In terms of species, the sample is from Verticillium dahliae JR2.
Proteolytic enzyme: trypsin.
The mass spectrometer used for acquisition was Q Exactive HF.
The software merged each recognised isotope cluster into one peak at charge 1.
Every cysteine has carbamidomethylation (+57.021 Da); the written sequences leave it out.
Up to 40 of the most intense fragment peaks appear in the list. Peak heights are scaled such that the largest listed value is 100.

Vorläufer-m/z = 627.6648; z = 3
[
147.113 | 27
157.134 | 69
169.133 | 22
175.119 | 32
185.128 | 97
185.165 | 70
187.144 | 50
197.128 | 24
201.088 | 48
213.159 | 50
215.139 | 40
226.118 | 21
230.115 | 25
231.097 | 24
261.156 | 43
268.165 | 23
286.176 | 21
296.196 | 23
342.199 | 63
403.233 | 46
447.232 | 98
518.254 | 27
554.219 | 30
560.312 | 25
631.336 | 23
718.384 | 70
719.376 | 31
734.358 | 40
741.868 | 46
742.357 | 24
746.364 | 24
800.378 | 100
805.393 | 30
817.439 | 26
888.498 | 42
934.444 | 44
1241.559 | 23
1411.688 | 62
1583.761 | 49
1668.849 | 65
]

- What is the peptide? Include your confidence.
  #1 IAITAGIGSDHVDLN[+0.9840]AANK: 98%

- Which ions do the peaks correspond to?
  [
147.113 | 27 y1
157.134 | 69 a2
169.133 | 22 unknown
175.119 | 32 unknown
185.128 | 97 b2
185.165 | 70 unknown
187.144 | 50 unknown
197.128 | 24 unknown
201.088 | 48 unknown
213.159 | 50 unknown
215.139 | 40 unknown
226.118 | 21 unknown
230.115 | 25 int TAG
231.097 | 24 unknown
261.156 | 43 y2
268.165 | 23 int AIT-H2O
286.176 | 21 int AIT
296.196 | 23 unknown
342.199 | 63 unknown
403.233 | 46 y4
447.232 | 98 unknown
518.254 | 27 y5
554.219 | 30 unknown
560.312 | 25 unknown
631.336 | 23 y6
718.384 | 70 unknown
719.376 | 31 unknown
734.358 | 40 unknown
741.868 | 46 y15(2+)
742.357 | 24 unknown
746.364 | 24 y7
800.378 | 100 unknown
805.393 | 30 unknown
817.439 | 26 unknown
888.498 | 42 unknown
934.444 | 44 unknown
1241.559 | 23 y12
1411.688 | 62 y14
1583.761 | 49 y16
1668.849 | 65 unknown
]

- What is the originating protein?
  Formate dehydrogenase (BJF96_g1329, A0AA44WQ41), residues 88 to 106 (other genes whose proteins hold it: 1).

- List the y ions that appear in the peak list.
  y1, y2, y4, y5, y6, y7, y12, y14, y15 and y16.

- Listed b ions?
  b2.